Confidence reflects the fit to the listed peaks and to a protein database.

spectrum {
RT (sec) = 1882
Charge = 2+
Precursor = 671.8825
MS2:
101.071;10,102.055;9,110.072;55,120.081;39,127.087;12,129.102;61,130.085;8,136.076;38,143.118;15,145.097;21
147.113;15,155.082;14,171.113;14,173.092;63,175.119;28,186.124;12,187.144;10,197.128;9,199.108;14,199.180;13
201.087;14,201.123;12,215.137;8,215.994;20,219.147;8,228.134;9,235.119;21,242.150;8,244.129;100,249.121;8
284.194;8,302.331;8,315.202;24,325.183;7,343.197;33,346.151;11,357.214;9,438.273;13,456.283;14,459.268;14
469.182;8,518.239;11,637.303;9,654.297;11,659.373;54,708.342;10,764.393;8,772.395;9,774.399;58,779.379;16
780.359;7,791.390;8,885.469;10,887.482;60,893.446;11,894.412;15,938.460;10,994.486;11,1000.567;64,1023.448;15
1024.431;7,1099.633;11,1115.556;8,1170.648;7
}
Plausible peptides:
1. TAAVLIDGPTTGVK (0.99)
Mods: none; Chemical formula: C59H103N15O20; Precursor mass error: +0.0 ppm; Bond coverage: 7 of 13; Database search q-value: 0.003; Protein match: LSU ribosomal protein L14E (QR46_3672, A0A132NQN5); Precursor neutral mass: 1341.750 Da; Residues the ladder does not order: T1-A2, G8-V13
Assignments: 147.113 (y1) | 659.373 (y7) | 774.399 (y8) | 887.482 (y9) | 1000.567 (y10) | 1099.633 (y11) | 173.092 (b2) | 244.129 (b3) | 343.197 (b4) | 456.283 (b5) | 129.102 (y1-H2O) | 130.085 (y1-NH3) | 155.082 (b2-H2O) | 325.183 (b4-H2O) | 438.273 (b5-H2O) | 145.097 (a2) | 315.202 (a4) | 143.118 (internal AV-CO) | 171.113 (internal AV) | 199.108 (internal PT) | 242.150 (internal AAV) | 284.194 (internal AVL)

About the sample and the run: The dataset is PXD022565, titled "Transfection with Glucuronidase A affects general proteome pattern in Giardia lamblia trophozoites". The sample was obtained from Giardia duodenalis assemblage B. The sample: strain: WBC6; material: trophozoites; genotype: wild type (untransfected); medium: modified TYI-S-33. Protein cleavage by trypsin. MS2 spectra: HCD, acquired on Q Exactive HF.